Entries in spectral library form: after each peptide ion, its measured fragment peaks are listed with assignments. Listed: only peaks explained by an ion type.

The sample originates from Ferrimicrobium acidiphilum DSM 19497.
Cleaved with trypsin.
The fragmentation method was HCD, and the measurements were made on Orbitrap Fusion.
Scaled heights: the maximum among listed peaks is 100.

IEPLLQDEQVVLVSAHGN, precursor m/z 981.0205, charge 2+
183.149 = 14 int. PL-CO
211.144 = 16 int. PL
215.139 = 9 a2+
243.134 = 14 b2+
296.137 = 5 int. SAH
324.228 = 12 int. PLL
327.142 = 15 y3+
340.188 = 5 b3+
398.177 = 6 y4+
452.287 = 10 int. PLLQ
453.275 = 10 b4+
485.213 = 37 y5+
566.354 = 10 b5+
584.280 = 16 y6+
697.367 = 24 y7+
698.358 = 7 y13++
796.433 = 23 y8+
850.946 = 5 y16-H2O++
851.450 = 16 y16-NH3++
859.961 = 100 y16++
895.507 = 13 y9+
1023.571 = 15 y10+
1152.606 = 14 y11+
1267.631 = 42 y12+
1378.668 = 20 y13-NH3+
1395.689 = 40 y13+
1508.771 = 36 y14+
1718.904 = 13 y16+
How sure: confident, 99%

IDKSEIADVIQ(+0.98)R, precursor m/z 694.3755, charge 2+
244.131 = 11 int. DK
342.200 = 12 int. VIQ(+0.98)
516.313 = 13 y4+
573.299 = 11 b5+
580.321 = 69 y10++
637.836 = 43 y11++
685.354 = 48 y6-NH3+
686.374 = 28 b6+
702.380 = 46 y6+
815.462 = 24 y7+
944.511 = 32 y8+
1031.538 = 100 y9+
How sure: probable, 95%

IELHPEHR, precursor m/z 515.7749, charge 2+
110.071 = 13 imm H
243.135 = 19 b2+
312.178 = 11 y2+
338.170 = 35 y5++
394.713 = 17 y6++
459.238 = 10 y7++
493.282 = 18 b4+
538.276 = 100 y4+
675.331 = 25 y5+
788.422 = 14 y6+
How sure: confident, 99%